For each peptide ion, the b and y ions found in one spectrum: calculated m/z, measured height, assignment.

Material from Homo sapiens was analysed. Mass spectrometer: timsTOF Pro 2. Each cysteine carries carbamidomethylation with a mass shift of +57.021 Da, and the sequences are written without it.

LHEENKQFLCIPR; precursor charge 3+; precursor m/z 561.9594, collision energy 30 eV
m/z 251.150 | rel_int 38 | label b2
m/z 272.172 | rel_int 49 | label y2
m/z 385.256 | rel_int 25 | label y3
m/z 467.252 | rel_int 56 | label y7^2
m/z 509.235 | rel_int 46 | label b4
m/z 545.286 | rel_int 78 | label y4
m/z 588.321 | rel_int 14 | label y9^2
m/z 623.278 | rel_int 88 | label b5
m/z 650.311 | rel_int 54 | label b10^2
m/z 658.370 | rel_int 12 | label y5
m/z 717.364 | rel_int 100 | label y11^2
m/z 805.439 | rel_int 89 | label y6
m/z 933.497 | rel_int 92 | label y7

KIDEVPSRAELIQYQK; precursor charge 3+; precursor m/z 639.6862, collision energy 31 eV
m/z 242.186 | rel_int 41 | label b2
m/z 275.171 | rel_int 29 | label y2
m/z 357.213 | rel_int 15 | label b3
m/z 486.256 | rel_int 19 | label b4
m/z 566.293 | rel_int 20 | label y4
m/z 585.324 | rel_int 33 | label b5
m/z 619.841 | rel_int 42 | label b11^2
m/z 666.867 | rel_int 100 | label y11^2
m/z 676.383 | rel_int 16 | label b12^2
m/z 679.377 | rel_int 22 | label y5
m/z 716.401 | rel_int 21 | label y12^2
m/z 740.412 | rel_int 45 | label b13^2
m/z 780.923 | rel_int 20 | label y13^2
m/z 792.461 | rel_int 15 | label y6
m/z 838.436 | rel_int 7 | label y14^2
m/z 894.978 | rel_int 15 | label y15^2
m/z 992.541 | rel_int 13 | label y8
m/z 1332.727 | rel_int 19 | label y11
m/z 1479.817 | rel_int 13 | label b13

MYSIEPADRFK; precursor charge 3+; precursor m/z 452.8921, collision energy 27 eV
m/z 295.111 | rel_int 31 | label b2
m/z 367.203 | rel_int 33 | label y6^2
m/z 450.282 | rel_int 43 | label y3
m/z 495.227 | rel_int 17 | label b4
m/z 565.309 | rel_int 8 | label y4
m/z 636.346 | rel_int 41 | label y5
m/z 733.399 | rel_int 100 | label y6
m/z 862.442 | rel_int 64 | label y7
m/z 975.526 | rel_int 20 | label y8
m/z 1062.558 | rel_int 29 | label y9

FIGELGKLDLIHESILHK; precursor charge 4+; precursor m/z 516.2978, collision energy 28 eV
m/z 397.256 | rel_int 29 | label y3
m/z 432.240 | rel_int 17 | label y7^2
m/z 488.782 | rel_int 100 | label y8^2
m/z 597.372 | rel_int 23 | label y5
m/z 602.838 | rel_int 62 | label y10^2
m/z 659.380 | rel_int 23 | label y11^2
m/z 726.414 | rel_int 35 | label y6
m/z 863.473 | rel_int 47 | label y7
m/z 873.001 | rel_int 83 | label y15^2
m/z 973.535 | rel_int 35 | label b9
m/z 1204.668 | rel_int 27 | label y10

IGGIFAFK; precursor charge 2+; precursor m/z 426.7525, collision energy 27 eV
m/z 228.134 | rel_int 33 | label b3
m/z 294.181 | rel_int 73 | label y2
m/z 365.218 | rel_int 100 | label y3
m/z 512.287 | rel_int 52 | label y4
m/z 625.371 | rel_int 35 | label y5
m/z 682.392 | rel_int 22 | label y6
m/z 739.414 | rel_int 41 | label y7

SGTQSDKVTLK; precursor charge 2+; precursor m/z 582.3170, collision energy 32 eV
m/z 246.108 | rel_int 17 | label b3
m/z 260.197 | rel_int 41 | label y2
m/z 361.245 | rel_int 97 | label y3
m/z 374.167 | rel_int 15 | label b4
m/z 460.313 | rel_int 28 | label y4
m/z 461.199 | rel_int 24 | label b5
m/z 576.226 | rel_int 47 | label b6
m/z 588.408 | rel_int 24 | label y5
m/z 703.435 | rel_int 19 | label y6
m/z 704.321 | rel_int 29 | label b7
m/z 790.467 | rel_int 100 | label y7
m/z 803.389 | rel_int 39 | label b8
m/z 904.437 | rel_int 52 | label b9
m/z 918.525 | rel_int 65 | label y8
m/z 1017.521 | rel_int 46 | label b10
m/z 1019.573 | rel_int 25 | label y9
m/z 1076.595 | rel_int 14 | label y10

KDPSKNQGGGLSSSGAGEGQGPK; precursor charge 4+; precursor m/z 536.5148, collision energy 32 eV
m/z 301.187 | rel_int 34 | label y3
m/z 486.267 | rel_int 56 | label y5
m/z 615.310 | rel_int 42 | label y6
m/z 672.331 | rel_int 72 | label y7
m/z 743.368 | rel_int 100 | label y8

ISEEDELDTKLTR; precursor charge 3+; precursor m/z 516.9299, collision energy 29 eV
m/z 276.167 | rel_int 42 | label y2
m/z 309.700 | rel_int 69 | label y5^2
m/z 389.251 | rel_int 50 | label y3
m/z 423.756 | rel_int 88 | label y7^2
m/z 459.209 | rel_int 24 | label b4
m/z 488.277 | rel_int 50 | label y8^2
m/z 517.346 | rel_int 84 | label y4
m/z 545.791 | rel_int 31 | label y9^2
m/z 610.312 | rel_int 62 | label y10^2
m/z 618.393 | rel_int 100 | label y5
m/z 674.833 | rel_int 25 | label y11^2
m/z 687.835 | rel_int 63 | label b12^2
m/z 718.349 | rel_int 55 | label y12^2
m/z 733.420 | rel_int 53 | label y6
m/z 846.504 | rel_int 43 | label y7
m/z 931.389 | rel_int 20 | label b8
m/z 975.547 | rel_int 74 | label y8
m/z 1090.574 | rel_int 63 | label y9
m/z 1160.532 | rel_int 55 | label b10
m/z 1219.616 | rel_int 48 | label y10
m/z 1348.659 | rel_int 13 | label y11

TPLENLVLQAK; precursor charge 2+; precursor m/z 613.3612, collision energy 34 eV
m/z 218.150 | rel_int 83 | label y2
m/z 312.192 | rel_int 49 | label b3
m/z 346.208 | rel_int 25 | label y3
m/z 441.234 | rel_int 29 | label b4
m/z 459.293 | rel_int 92 | label y4
m/z 558.361 | rel_int 63 | label y5
m/z 668.361 | rel_int 42 | label b6
m/z 671.445 | rel_int 44 | label y6
m/z 785.488 | rel_int 44 | label y7
m/z 914.531 | rel_int 42 | label y8
m/z 1027.615 | rel_int 100 | label y9

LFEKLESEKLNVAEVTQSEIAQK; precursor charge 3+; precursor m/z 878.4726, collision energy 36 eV
m/z 261.160 | rel_int 76 | label b2
m/z 275.171 | rel_int 26 | label y2
m/z 338.187 | rel_int 23 | label y6^2
m/z 346.208 | rel_int 49 | label y3
m/z 390.202 | rel_int 52 | label b3
m/z 459.293 | rel_int 68 | label y4
m/z 518.297 | rel_int 28 | label b4
m/z 566.796 | rel_int 100 | label y10^2
m/z 602.314 | rel_int 13 | label y11^2
m/z 609.342 | rel_int 29 | label b10^2
m/z 631.381 | rel_int 41 | label b5
m/z 666.364 | rel_int 12 | label b11^2
m/z 675.367 | rel_int 14 | label y6
m/z 715.898 | rel_int 26 | label b12^2
m/z 751.417 | rel_int 59 | label b13^2
m/z 760.424 | rel_int 30 | label b6
m/z 803.426 | rel_int 59 | label y7
m/z 815.938 | rel_int 50 | label b14^2
m/z 865.472 | rel_int 46 | label b15^2
m/z 904.473 | rel_int 40 | label y8
m/z 915.996 | rel_int 12 | label b16^2
m/z 976.499 | rel_int 23 | label b8
m/z 980.025 | rel_int 48 | label b17^2
m/z 1002.018 | rel_int 28 | label y18^2
m/z 1003.542 | rel_int 23 | label y9
m/z 1058.560 | rel_int 60 | label y19^2
m/z 1122.608 | rel_int 50 | label y20^2
m/z 1132.584 | rel_int 41 | label y10
m/z 1144.605 | rel_int 67 | label b20^2
m/z 1180.123 | rel_int 61 | label b21^2
m/z 1187.129 | rel_int 64 | label y21^2
m/z 1203.622 | rel_int 56 | label y11
m/z 1217.678 | rel_int 12 | label b10
m/z 1302.690 | rel_int 52 | label y12
m/z 1331.721 | rel_int 12 | label b11
m/z 1630.869 | rel_int 11 | label b14

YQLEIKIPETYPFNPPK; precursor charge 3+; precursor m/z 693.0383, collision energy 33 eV
m/z 244.166 | rel_int 27 | label y2
m/z 292.129 | rel_int 45 | label b2
m/z 341.218 | rel_int 60 | label y3
m/z 350.195 | rel_int 73 | label y6^2
m/z 405.213 | rel_int 51 | label b3
m/z 431.727 | rel_int 53 | label y7^2
m/z 455.261 | rel_int 12 | label y4
m/z 482.250 | rel_int 20 | label y8^2
m/z 493.289 | rel_int 11 | label b8^2
m/z 534.256 | rel_int 11 | label b4
m/z 595.298 | rel_int 82 | label y10^2
m/z 602.330 | rel_int 72 | label y5
m/z 647.340 | rel_int 70 | label b5
m/z 651.840 | rel_int 29 | label y11^2
m/z 699.382 | rel_int 100 | label y6
m/z 715.888 | rel_int 41 | label y12^2
m/z 836.951 | rel_int 11 | label y14^2
m/z 862.446 | rel_int 21 | label y7
m/z 888.519 | rel_int 55 | label b7
m/z 893.493 | rel_int 24 | label y15^2
m/z 957.522 | rel_int 38 | label y16^2
m/z 963.493 | rel_int 21 | label y8
m/z 1189.589 | rel_int 44 | label y10
m/z 1302.673 | rel_int 10 | label y11
m/z 1430.768 | rel_int 39 | label y12

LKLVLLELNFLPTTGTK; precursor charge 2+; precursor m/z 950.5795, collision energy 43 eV
m/z 355.270 | rel_int 52 | label b3
m/z 406.230 | rel_int 47 | label y4
m/z 454.339 | rel_int 56 | label b4
m/z 567.423 | rel_int 26 | label b5
m/z 604.330 | rel_int 100 | label y6
m/z 680.507 | rel_int 85 | label b6
m/z 717.414 | rel_int 54 | label y7
m/z 809.549 | rel_int 37 | label b7
m/z 864.483 | rel_int 13 | label y8
m/z 922.634 | rel_int 39 | label b8
m/z 978.525 | rel_int 27 | label y9
m/z 1091.609 | rel_int 43 | label y10
m/z 1220.652 | rel_int 12 | label y11
m/z 1296.829 | rel_int 11 | label b11
m/z 1333.736 | rel_int 43 | label y12
m/z 1446.820 | rel_int 12 | label y13
m/z 1545.889 | rel_int 12 | label y14
m/z 1658.973 | rel_int 12 | label y15

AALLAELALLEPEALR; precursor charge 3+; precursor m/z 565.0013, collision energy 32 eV
m/z 256.166 | rel_int 62 | label b3
m/z 288.203 | rel_int 100 | label y2
m/z 293.171 | rel_int 87 | label y5^2
m/z 488.283 | rel_int 62 | label y4
m/z 569.329 | rel_int 32 | label b6
m/z 585.336 | rel_int 81 | label y5
m/z 753.451 | rel_int 41 | label b8
m/z 827.462 | rel_int 42 | label y7
m/z 866.535 | rel_int 61 | label b9